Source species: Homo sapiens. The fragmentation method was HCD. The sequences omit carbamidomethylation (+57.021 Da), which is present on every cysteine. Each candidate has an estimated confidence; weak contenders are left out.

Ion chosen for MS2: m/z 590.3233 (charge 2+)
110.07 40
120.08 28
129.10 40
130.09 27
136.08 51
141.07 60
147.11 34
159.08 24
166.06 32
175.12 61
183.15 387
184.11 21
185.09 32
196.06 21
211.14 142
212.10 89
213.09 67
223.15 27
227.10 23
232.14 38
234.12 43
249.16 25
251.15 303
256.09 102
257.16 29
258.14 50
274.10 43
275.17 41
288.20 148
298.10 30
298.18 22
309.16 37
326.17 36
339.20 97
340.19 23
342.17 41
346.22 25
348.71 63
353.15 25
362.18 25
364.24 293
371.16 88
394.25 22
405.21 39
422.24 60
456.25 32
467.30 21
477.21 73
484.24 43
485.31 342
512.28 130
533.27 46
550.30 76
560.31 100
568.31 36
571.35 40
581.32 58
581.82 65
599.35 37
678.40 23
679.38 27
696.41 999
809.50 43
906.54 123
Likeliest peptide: ASDPIPNPLQK
ID confidence: 0.99
Runners-up: none
Modifications: none; Elemental formula: C52H86N14O17; Calculated monoisotopic mass: 1178.6295 Da; Error: +2.1 ppm; Intensity explained: 64%; Protein match: Tumor necrosis factor receptor superfamily member 1A (TNFRSF1A, P19438); Taxon: Homo sapiens
Labelled peaks: 147.11 = y1; 275.17 = y2; 485.31 = y4; 599.35 = y5; 696.41 = y6; 348.71 = y6(2+); 809.50 = y7; 906.54 = y8; 159.08 = b2; 274.10 = b3; 371.16 = b4; 484.24 = b5; 129.10 = y1-H2O; 130.09 = y1-NH3; 257.16 = y2-H2O; 258.14 = y2-NH3; 467.30 = y4-H2O; 679.38 = y6-NH3; 340.19 = y6-NH3(2+); 141.07 = b2-H2O; 256.09 = b3-H2O; 353.15 = b4-H2O; 456.25 = a5; 183.15 = internal PI-CO; 184.11 = internal PN-CO; 185.09 = internal DP-CO; 211.14 = internal PI; 212.10 = internal PN; 213.09 = internal DP; 309.16 = internal PNP; 326.17 = internal DPI; 339.20 = internal PLQ; 422.24 = internal PIPN; 550.30 = internal PNPLQ